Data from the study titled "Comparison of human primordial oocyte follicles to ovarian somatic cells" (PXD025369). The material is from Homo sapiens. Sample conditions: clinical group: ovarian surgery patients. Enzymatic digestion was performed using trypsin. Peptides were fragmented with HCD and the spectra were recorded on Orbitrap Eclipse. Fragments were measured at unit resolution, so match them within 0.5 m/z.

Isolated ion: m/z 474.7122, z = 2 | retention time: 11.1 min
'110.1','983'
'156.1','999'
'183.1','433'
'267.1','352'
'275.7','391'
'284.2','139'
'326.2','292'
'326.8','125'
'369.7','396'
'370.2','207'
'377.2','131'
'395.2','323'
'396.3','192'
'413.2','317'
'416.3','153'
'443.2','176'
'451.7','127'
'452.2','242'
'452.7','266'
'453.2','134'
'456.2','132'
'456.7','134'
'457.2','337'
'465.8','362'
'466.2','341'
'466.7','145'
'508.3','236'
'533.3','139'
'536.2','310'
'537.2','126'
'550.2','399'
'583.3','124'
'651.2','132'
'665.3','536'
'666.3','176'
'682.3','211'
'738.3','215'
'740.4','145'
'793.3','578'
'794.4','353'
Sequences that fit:
#1 (pyro)-QATHDHEK (high)
Modifications: cyclisation to pyroglutamate on the N-terminus
Formula: C39H57N13O15
Mass error: +0.1 ppm
Matched intensity: 32%
Bond coverage: 3 of 7
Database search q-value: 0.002
Organism: Homo sapiens
Ions assigned:
'110.1','983' "H immonium"
'156.1','999' "n/a"
'183.1','433' "b2"
'267.1','352' "b3-NH3"
'275.7','391' "n/a"
'284.2','139' "b3"
'326.2','292' "n/a"
'326.8','125' "n/a"
'369.7','396' "n/a"
'370.2','207' "n/a"
'377.2','131' "n/a"
'395.2','323' "n/a"
'396.3','192' "n/a"
'413.2','317' "y3"
'416.3','153' "n/a"
'443.2','176' "n/a"
'451.7','127' "n/a"
'452.2','242' "n/a"
'452.7','266' "n/a"
'453.2','134' "n/a"
'456.2','132' "n/a"
'456.7','134' "n/a"
'457.2','337' "n/a"
'465.8','362' "p-H2O++"
'466.2','341' "n/a"
'466.7','145' "n/a"
'508.3','236' "n/a"
'533.3','139' "n/a"
'536.2','310' "b5"
'537.2','126' "b5 isotope"
'550.2','399' "n/a"
'583.3','124' "n/a"
'651.2','132' "n/a"
'665.3','536' "y5"
'666.3','176' "y5 isotope"
'682.3','211' "n/a"
'738.3','215' "n/a"
'740.4','145' "n/a"
'793.3','578' "n/a"
'794.4','353' "n/a"